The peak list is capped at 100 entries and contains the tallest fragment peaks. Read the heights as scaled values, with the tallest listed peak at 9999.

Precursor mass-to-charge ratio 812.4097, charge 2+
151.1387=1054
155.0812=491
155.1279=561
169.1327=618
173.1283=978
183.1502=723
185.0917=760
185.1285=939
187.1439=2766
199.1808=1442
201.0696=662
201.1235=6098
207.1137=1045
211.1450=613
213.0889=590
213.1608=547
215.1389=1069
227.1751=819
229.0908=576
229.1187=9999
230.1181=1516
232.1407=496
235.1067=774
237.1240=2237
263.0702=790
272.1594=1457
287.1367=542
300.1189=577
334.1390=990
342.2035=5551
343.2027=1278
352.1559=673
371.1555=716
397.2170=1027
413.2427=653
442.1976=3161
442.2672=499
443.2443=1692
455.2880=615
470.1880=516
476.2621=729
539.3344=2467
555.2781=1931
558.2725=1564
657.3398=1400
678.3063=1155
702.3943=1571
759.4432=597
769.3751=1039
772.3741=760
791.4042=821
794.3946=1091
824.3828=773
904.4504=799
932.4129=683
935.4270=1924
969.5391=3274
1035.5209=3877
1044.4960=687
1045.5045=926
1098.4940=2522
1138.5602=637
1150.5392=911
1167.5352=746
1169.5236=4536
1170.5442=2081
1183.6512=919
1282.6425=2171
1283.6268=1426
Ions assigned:
  229.1187 b2
  201.1235 a2
  342.2035 b3
  1169.5236 y9
  1098.4940 y8
  935.4270 y7
  443.2443 y3
  558.2725 y4
  657.3398 y5
  151.1387 y1
  772.3741 y6
  455.2880 b4
Matches:
#1 DLLIAYYDVDYEK[Label:2H(4)], 99%
Chemical formula: C76H106[2H]4N14O25
Mass error: +1.9 ppm
Intensity explained: 37%
Cleavages seen: 10 of 12
Neutral mass: 1622.805 Da
Order taken from the database: D1-L2, Y11-E12

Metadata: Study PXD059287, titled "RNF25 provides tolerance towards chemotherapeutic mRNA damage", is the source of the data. Sampled organism(s): Homo sapiens. Conditions of this sample: strain: HAP1; material: cells; dose: 5 µM; time: 4 hours; extract: diGly (ubiquitin remnant) peptide enrichment. The digest was prepared with trypsin. How were the spectra acquired? On Q Exactive Plus, using HCD.